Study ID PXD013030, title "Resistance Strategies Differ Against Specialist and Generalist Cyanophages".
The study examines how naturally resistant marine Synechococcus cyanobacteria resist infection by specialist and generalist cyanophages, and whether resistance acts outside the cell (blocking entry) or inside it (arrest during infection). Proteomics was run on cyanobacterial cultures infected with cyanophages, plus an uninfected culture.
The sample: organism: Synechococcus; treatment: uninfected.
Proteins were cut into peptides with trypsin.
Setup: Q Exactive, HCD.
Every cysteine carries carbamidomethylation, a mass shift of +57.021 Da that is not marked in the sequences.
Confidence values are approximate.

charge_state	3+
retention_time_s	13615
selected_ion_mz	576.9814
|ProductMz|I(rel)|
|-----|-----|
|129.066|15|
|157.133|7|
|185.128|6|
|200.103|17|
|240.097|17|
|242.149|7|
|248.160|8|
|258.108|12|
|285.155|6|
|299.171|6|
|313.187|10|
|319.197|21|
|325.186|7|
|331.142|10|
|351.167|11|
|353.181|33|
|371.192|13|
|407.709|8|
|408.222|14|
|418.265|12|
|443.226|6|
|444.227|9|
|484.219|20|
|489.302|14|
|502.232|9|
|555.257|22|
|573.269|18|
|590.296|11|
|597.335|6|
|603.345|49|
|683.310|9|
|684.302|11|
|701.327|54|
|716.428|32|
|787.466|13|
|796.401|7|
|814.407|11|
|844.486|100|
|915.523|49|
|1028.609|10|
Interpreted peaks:
mz,ion
248.160,y2
319.197,y3
418.265,y4
489.302,y5
603.345,y6
716.428,y7
787.466,y8
844.486,y9
915.523,y10
1028.609,y11
258.108,b2
371.192,b3
502.232,b4
573.269,b5
701.327,b6
814.407,b7
240.097,b2-H2O
353.181,b3-H2O
484.219,b4-H2O
555.257,b5-H2O
683.310,b6-H2O
684.302,b6-NH3
796.401,b7-H2O
129.066,internal AG
157.133,internal IA-CO
185.128,internal IA
200.103,internal AQ
242.149,internal QL
285.155,internal NAV
299.171,internal AIN
313.187,internal AQI
331.142,internal MAQ
444.227,internal QLMA
Suggested sequence: EQLMAQIAGAINAVATK - near certain, 99%
Mods: none; Elemental formula: C74H129N21O24S; Precursor error: -0.9 ppm; Share of listed intensity explained: 91%; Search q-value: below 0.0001